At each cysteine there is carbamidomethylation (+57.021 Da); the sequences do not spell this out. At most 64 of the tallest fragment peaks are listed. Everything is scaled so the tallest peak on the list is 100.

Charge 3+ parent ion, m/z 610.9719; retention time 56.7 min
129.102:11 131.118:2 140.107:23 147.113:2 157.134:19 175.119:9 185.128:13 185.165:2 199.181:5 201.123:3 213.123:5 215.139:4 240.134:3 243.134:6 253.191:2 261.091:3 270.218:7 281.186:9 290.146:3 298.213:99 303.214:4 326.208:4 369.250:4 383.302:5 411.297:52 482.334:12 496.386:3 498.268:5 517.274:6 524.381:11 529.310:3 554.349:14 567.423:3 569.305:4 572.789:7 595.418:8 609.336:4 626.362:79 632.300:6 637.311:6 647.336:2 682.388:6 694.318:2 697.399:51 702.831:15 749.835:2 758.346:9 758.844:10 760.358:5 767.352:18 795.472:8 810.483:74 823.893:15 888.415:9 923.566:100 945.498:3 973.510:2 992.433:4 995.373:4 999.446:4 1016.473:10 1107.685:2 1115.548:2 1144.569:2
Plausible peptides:
1) ALIEMEKQQQDQVDR: 99%
Share of listed intensity explained: 33%
Bonds covered: 12 of 14
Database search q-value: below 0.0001
Protein match: Non-POU domain-containing octamer-binding protein (NONO, Q15233)
Residues: 273-287
Species: Homo sapiens
Fragment assignments: a2 157.134 | y1 175.119 | b2 185.128 | a3 270.218 | y2 290.146 | b3 298.213 | y4 517.274 | y9(2+) 572.789 | y5 632.300 | y10(2+) 637.311 | y11-NH3(2+) 694.318 | y11(2+) 702.831 | y12-H2O(2+) 758.346 | y12-NH3(2+) 758.844 | y6 760.358 | y12(2+) 767.352 | y13(2+) 823.893 | y7 888.415 | y8-NH3 999.446 | y8 1016.473 | y9 1144.569

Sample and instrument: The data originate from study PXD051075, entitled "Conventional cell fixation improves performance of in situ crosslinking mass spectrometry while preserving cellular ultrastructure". Species listed for the study: Escherichia coli and Homo sapiens. The sample was digested using trypsin. The instrument was Orbitrap Eclipse, and the fragmentation method was HCD.